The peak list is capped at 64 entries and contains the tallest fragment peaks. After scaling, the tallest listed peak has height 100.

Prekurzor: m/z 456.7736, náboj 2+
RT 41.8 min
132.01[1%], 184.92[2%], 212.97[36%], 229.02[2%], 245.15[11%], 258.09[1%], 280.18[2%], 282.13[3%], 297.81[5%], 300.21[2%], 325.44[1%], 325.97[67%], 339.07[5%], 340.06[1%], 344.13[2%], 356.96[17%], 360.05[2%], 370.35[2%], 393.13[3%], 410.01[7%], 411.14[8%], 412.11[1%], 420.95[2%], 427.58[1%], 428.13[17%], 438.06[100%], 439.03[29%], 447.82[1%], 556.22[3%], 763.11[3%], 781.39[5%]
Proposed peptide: GVTVVPDIL (confidence 99%)
Modified residues: none | Calculated mass: 911.5328 Da | Precursor mass error: -0.1 ppm | Intensity explained: 18% | Bond coverage: 4 of 8 | Protein match: NADP-specific glutamate dehydrogenase A1 (gdhA1, Q9HRM7) | Species: Halobacterium salinarum | Observed mass: 911.533 Da
Ion assignments: y1 132.01 | y2 245.15 | b3 258.09 | b4-H2O 339.07 | b4 356.96 | a5 428.13 | y5 556.22 | b8 781.39

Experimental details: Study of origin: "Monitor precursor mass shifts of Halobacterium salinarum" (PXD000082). The study's record names Halobacterium salinarum and Homo sapiens. The sample: strain: NRC-1; material: gas vesicle-depleted cell lysate; medium: complex Halobacterium medium with trace metals (CM+). enzyme=trypsin. Precursors were fragmented using CID; instrument: LTQ Orbitrap. MS2 resolution: low (0.5 m/z tolerance).